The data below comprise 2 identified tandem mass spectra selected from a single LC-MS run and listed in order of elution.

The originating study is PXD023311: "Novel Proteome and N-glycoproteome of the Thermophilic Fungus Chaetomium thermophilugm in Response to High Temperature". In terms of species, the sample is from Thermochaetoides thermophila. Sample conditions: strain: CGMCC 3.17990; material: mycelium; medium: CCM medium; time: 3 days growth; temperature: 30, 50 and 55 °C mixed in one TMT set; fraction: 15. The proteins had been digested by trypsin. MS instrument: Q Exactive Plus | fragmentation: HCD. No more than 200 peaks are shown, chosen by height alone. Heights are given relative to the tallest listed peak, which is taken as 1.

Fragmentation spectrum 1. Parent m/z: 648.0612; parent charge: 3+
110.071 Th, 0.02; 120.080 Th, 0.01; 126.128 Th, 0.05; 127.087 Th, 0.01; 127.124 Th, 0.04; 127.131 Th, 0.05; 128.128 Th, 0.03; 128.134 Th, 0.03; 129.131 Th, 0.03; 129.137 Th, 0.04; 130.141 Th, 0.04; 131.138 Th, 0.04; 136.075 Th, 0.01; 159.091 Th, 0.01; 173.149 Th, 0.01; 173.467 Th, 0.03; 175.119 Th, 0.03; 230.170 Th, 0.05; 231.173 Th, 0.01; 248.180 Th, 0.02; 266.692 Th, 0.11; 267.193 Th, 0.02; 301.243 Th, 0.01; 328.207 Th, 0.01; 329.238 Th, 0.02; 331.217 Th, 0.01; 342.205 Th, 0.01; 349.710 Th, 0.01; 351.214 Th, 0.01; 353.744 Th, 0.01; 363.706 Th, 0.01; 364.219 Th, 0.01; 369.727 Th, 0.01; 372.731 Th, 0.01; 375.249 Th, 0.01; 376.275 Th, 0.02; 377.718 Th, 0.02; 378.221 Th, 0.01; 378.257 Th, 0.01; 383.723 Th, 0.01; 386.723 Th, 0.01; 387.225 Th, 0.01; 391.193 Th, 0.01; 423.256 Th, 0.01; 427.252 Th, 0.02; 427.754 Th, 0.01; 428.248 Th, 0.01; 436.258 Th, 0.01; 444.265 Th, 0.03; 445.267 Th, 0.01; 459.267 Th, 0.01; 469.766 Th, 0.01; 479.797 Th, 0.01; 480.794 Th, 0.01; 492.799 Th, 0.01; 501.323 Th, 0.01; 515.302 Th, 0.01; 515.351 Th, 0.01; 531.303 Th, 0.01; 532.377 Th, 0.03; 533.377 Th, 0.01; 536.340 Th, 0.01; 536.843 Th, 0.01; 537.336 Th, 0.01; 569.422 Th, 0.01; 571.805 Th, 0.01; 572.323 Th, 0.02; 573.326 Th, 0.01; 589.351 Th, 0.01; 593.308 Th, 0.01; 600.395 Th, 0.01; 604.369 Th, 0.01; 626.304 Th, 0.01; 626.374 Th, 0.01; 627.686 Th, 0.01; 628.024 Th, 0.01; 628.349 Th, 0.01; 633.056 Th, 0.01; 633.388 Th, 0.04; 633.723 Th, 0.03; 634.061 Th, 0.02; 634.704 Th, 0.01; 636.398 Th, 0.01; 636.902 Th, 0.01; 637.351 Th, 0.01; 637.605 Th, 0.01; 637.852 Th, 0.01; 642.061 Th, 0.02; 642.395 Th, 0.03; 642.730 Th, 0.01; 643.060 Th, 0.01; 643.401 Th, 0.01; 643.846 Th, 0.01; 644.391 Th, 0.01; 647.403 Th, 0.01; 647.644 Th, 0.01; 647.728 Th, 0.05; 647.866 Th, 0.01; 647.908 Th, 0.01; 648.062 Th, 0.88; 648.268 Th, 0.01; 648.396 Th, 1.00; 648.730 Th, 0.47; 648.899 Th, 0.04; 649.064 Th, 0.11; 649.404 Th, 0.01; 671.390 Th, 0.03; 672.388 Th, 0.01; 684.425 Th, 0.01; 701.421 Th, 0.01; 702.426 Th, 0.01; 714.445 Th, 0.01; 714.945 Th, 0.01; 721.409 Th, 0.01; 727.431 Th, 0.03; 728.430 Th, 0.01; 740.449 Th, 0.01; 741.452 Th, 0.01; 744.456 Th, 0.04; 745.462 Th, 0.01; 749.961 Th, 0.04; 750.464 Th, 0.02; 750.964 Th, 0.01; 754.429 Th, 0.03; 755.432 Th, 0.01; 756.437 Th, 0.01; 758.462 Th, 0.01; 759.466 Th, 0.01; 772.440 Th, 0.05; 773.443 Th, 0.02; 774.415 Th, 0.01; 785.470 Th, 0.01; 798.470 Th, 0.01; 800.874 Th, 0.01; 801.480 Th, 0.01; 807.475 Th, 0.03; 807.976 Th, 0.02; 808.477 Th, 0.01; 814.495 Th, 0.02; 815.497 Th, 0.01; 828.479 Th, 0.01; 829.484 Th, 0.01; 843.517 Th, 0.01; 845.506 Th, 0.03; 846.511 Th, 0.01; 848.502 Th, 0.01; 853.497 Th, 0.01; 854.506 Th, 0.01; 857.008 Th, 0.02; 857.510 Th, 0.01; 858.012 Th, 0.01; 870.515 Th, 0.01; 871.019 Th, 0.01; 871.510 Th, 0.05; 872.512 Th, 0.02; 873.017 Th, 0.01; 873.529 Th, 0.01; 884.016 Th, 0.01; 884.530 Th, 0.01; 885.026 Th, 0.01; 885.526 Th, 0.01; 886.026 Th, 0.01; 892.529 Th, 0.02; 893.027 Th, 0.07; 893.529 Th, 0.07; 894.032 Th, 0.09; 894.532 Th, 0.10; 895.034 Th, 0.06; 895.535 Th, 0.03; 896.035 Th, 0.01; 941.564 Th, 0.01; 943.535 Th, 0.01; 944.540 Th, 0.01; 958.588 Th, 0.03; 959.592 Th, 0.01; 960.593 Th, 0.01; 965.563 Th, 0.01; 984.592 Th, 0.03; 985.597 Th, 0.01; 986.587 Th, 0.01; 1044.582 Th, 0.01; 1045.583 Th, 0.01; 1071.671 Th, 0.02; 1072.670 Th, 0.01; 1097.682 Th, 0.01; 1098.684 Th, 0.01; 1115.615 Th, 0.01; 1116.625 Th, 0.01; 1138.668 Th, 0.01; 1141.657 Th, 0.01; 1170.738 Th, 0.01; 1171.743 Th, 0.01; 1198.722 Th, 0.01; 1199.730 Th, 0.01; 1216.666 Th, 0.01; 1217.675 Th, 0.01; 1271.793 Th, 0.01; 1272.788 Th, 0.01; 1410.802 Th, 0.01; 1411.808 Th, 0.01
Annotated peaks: 175.119: y1 | 532.377: y2 | 266.692: y2^2 | 744.456: y4 | 372.731: y4^2 | 845.506: y5 | 423.256: y5^2 | 958.588: y6 | 479.797: y6^2 | 1071.671: y7 | 536.340: y7^2 | 1170.738: y8 | 1271.793: y9 | 636.398: y9^2 | 714.445: y11^2 | 749.961: y12^2 | 807.475: y13^2 | 329.238: b1 | 444.265: b2 | 515.302: b3 | 572.323: b4 | 671.390: b5 | 772.440: b6 | 871.510: b7 | 984.592: b8 | 1097.682: b9 | 1198.722: b10 | 1410.802: b12 | 884.530: b13^2 | 515.351: y2-NH3 | 727.431: y4-NH3 | 364.219: y4-NH3^2 | 828.479: y5-NH3 | 941.564: y6-NH3 | 741.452: y12-NH3^2 | 798.470: y13-H2O^2 | 754.429: b6-H2O | 853.497: b7-H2O | 301.243: a1 | 643.401: a5 | 843.517: a7 | 642.061: p-H2O^3 | 648.062: p^3 | 230.170: intact tag | 126.128: reporter ion | 127.124: reporter ion | 127.131: reporter ion | 128.128: reporter ion | 128.134: reporter ion | 129.131: reporter ion | 129.137: reporter ion | 130.141: reporter ion | 131.138: reporter ion | 231.173: intact tag M+1 | 267.193: y2^2 M+1 | 445.267: b2 M+1 | 533.377: y2 M+1 | 536.843: y7^2 M+1 | 573.326: b4 M+1 | 636.902: y9^2 M+1 | 642.395: p-H2O^3 M+1 | 642.730: p-H2O^3 M+2 | 643.060: p-H2O^3 M+3 | 648.396: p^3 M+1 | 648.730: p^3 M+2 | 649.064: p^3 M+3 | 672.388: b5 M+1 | 714.945: y11^2 M+1 | 728.430: y4-NH3 M+1 | 745.462: y4 M+1 | 750.464: y12^2 M+1 | 750.964: y12^2 M+2 | 755.432: b6-H2O M+1 | 756.437: b6-H2O M+2 | 773.443: b6 M+1 | 807.976: y13^2 M+1 | 808.477: y13^2 M+2 | 829.484: y5-NH3 M+1 | 846.511: y5 M+1 | 854.506: b7-H2O M+1 | 872.512: b7 M+1 | 885.026: b13^2 M+1 | 885.526: b13^2 M+2 | 886.026: b13^2 M+3 | 959.592: y6 M+1 | 960.593: y6 M+2 | 985.597: b8 M+1 | 1072.670: y7 M+1 | 1098.684: b9 M+1 | 1171.743: y8 M+1 | 1199.730: b10 M+1 | 1272.788: y9 M+1 | 1411.808: b12 M+1
Proposed peptide: [+229.1629]-VDAGVTVLLTPDK[+229.1629]R - 0.99

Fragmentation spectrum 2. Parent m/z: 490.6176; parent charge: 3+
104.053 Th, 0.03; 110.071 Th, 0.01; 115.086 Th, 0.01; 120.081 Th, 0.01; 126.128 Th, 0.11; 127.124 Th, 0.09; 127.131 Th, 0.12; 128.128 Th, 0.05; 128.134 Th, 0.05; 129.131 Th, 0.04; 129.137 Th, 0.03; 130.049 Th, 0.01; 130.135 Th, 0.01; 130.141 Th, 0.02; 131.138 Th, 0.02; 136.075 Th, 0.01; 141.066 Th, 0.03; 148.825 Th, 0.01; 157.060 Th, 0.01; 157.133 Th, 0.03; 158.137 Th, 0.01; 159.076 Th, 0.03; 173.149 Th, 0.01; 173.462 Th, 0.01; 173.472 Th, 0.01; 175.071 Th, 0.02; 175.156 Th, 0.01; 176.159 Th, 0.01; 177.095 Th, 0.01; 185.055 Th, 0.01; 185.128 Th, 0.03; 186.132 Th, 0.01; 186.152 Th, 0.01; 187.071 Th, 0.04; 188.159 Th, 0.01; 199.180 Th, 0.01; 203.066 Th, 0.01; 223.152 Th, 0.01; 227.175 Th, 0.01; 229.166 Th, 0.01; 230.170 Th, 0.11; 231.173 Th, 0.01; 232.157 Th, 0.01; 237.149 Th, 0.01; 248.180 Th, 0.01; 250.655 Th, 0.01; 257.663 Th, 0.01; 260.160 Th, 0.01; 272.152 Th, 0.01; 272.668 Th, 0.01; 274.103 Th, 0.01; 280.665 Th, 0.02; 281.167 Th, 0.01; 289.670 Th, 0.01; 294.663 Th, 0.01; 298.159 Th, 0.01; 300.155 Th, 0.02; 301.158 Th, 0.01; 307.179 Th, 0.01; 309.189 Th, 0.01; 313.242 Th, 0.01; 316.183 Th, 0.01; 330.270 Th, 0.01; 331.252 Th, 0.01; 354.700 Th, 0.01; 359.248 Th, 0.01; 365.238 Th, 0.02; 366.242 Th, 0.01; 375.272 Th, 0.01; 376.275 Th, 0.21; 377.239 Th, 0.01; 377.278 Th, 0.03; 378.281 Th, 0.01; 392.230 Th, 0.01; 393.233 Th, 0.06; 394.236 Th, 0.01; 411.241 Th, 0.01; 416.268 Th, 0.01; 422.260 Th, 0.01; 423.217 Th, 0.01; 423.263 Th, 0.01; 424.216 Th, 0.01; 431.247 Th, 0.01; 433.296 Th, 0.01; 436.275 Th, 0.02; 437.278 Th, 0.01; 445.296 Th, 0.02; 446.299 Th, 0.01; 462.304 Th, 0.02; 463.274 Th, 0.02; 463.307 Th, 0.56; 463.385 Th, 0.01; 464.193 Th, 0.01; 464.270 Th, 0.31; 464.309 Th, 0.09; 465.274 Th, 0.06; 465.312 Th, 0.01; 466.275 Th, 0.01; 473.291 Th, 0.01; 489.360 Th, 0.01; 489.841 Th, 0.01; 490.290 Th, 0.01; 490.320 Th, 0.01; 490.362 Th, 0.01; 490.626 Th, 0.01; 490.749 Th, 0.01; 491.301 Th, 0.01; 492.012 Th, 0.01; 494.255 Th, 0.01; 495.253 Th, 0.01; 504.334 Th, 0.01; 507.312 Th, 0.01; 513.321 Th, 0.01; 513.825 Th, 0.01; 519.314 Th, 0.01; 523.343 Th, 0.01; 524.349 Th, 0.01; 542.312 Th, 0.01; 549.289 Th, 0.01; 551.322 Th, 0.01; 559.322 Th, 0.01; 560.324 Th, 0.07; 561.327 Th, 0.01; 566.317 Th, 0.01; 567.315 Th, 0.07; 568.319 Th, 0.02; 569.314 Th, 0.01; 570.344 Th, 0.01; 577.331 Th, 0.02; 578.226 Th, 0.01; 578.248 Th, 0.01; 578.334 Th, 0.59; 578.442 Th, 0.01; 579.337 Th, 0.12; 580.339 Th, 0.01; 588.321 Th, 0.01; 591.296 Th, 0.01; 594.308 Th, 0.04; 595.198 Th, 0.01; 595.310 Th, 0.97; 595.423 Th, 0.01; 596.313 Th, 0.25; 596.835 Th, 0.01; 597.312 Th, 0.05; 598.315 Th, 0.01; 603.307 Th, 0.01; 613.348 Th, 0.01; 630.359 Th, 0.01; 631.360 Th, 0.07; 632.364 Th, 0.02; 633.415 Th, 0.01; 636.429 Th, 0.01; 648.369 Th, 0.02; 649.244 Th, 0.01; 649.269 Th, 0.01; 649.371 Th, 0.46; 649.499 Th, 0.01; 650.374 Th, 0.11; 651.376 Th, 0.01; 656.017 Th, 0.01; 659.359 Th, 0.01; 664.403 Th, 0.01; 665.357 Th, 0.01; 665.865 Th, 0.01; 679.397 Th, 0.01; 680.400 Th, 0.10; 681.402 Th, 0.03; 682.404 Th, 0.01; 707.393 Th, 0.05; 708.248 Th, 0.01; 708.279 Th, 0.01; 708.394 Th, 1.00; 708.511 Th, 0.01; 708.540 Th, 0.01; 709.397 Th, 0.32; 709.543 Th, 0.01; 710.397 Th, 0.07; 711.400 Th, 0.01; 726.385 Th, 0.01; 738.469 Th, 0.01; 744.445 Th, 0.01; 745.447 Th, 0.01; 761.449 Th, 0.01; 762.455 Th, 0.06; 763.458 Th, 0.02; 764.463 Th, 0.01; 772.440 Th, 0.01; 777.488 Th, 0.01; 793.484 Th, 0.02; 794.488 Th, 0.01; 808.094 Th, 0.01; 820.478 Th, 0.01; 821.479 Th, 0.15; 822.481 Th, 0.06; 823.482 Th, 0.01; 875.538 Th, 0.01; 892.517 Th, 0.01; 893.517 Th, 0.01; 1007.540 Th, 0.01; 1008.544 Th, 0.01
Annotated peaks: 376.275: y1 | 463.307: y2 | 232.157: y2^2 | 578.334: y3 | 289.670: y3^2 | 649.371: y4 | 762.455: y5 | 875.538: y6 | 393.233: b1 | 464.270: b2 | 595.310: b3 | 708.394: b4 | 821.479: b5 | 892.517: b6 | 1007.540: b7 | 359.248: y1-NH3 | 445.296: y2-H2O | 223.152: y2-H2O^2 | 560.324: y3-H2O | 280.665: y3-H2O^2 | 631.360: y4-H2O | 316.183: y4-H2O^2 | 744.445: y5-H2O | 365.238: a1 | 436.275: a2 | 567.315: a3 | 680.400: a4 | 793.484: a5 | 157.133: internal LA-CO | 159.076: internal AD-CO | 175.071: internal DS-CO | 185.055: internal DS-H2O | 185.128: internal LA | 187.071: internal AD | 199.180: internal LL-CO | 203.066: internal DS | 227.175: internal LL | 274.103: internal ADS | 300.155: internal LAD | 104.053: imm M | 136.075: imm Y | 230.170: intact tag | 126.128: reporter ion | 127.124: reporter ion | 127.131: reporter ion | 128.128: reporter ion | 128.134: reporter ion | 129.131: reporter ion | 129.137: reporter ion | 130.135: reporter ion | 130.141: reporter ion | 131.138: reporter ion | 158.137: internal LA-CO M+1 | 186.132: internal LA M+1 | 231.173: intact tag M+1 | 281.167: y3-H2O^2 M+1 | 301.158: internal LAD M+1 | 366.242: a1 M+1 | 377.278: y1 M+1 | 378.281: y1 M+2 | 394.236: b1 M+1 | 437.278: a2 M+1 | 446.299: y2-H2O M+1 | 465.274: b2 M+1 | 466.275: b2 M+2 | 561.327: y3-H2O M+1 | 568.319: a3 M+1 | 579.337: y3 M+1 | 580.339: y3 M+2 | 596.313: b3 M+1 | 597.312: b3 M+2 | 598.315: b3 M+3 | 632.364: y4-H2O M+1 | 650.374: y4 M+1 | 651.376: y4 M+2 | 681.402: a4 M+1 | 682.404: a4 M+2 | 709.397: b4 M+1 | 710.397: b4 M+2 | 711.400: b4 M+3 | 745.447: y5-H2O M+1 | 763.458: y5 M+1 | 764.463: y5 M+2 | 794.488: a5 M+1 | 822.481: b5 M+1 | 823.482: b5 M+2 | 893.517: b6 M+1 | 1008.544: b7 M+1
Proposed peptide: [+229.1629]-YAMLLADSK[+229.1629] - 0.99